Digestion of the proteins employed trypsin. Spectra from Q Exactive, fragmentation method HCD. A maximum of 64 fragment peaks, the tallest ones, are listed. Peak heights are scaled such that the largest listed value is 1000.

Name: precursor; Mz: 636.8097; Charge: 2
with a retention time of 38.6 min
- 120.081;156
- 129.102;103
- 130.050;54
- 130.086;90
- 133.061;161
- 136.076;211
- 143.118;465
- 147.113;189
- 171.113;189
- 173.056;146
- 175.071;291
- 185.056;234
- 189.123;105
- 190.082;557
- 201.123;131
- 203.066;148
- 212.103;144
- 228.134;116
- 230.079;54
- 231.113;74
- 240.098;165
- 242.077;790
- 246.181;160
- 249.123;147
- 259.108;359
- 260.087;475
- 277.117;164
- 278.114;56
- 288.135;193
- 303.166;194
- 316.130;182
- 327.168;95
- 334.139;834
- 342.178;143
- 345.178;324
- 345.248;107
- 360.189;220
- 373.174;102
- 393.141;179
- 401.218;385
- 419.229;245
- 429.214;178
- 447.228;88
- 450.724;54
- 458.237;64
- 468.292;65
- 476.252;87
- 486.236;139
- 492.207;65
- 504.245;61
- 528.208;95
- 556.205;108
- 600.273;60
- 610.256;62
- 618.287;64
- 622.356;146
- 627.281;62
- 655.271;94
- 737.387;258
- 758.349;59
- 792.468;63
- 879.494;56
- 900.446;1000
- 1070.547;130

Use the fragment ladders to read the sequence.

With a charge of 2+, the precursor at m/z 636.8097 amounts to 1271.605 Da as a neutral molecule.

Starting from water plus a proton (19.018), the y series reads from the C-terminus:
y1 147.113: +128.095 = K
y2 246.181: +99.068 = V
y3 345.248: +99.067 = V
y5 622.356: +277.108 = possibly N + Y
y6 737.387: +115.031 = D
y7 900.446: +163.059 = Y
y9 1070.547: +170.101 = possibly A + V, or G + L/I
Between the last y ion and the whole peptide (MH+): 202.07 = possibly A + M, or D + S

Here is the b series, read from the N-terminus and starting from a proton (1.007):
b2 203.066: +202.059 = possibly A + M, or D + S
b3 260.087: +57.021 = G
b4 373.174: +113.087 = L/I

The steps fix <202.059>GLYD<277.108>VVK, where a mass stands for residues that they leave open. L stands for leucine or isoleucine, which have the same mass.

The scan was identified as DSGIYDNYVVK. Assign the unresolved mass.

DS accounts for the 202.059 gap (calc. 202.059).
NY accounts for the 277.108 gap (calc. 277.106).
The whole peptide comes to 1271.603 Da, against 1271.605 measured.

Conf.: almost certain, 99%
Labelled peaks: 147.113: y1; 246.181: y2; 345.248: y3; 622.356: y5; 737.387: y6; 900.446: y7; 450.724: y7(2+); 1070.547: y9; 203.066: b2; 260.087: b3; 373.174: b4; 129.102: y1-H2O; 130.086: y1-NH3; 303.166: y5-NH3(2+); 360.189: y6-H2O(2+); 185.056: b2-H2O; 242.077: b3-H2O; 175.071: a2; 345.178: a4; 393.141: YDN internal; 476.252: NYVV internal; 492.207: DNYV internal; 556.205: YDNY internal; 136.076: Imm-Y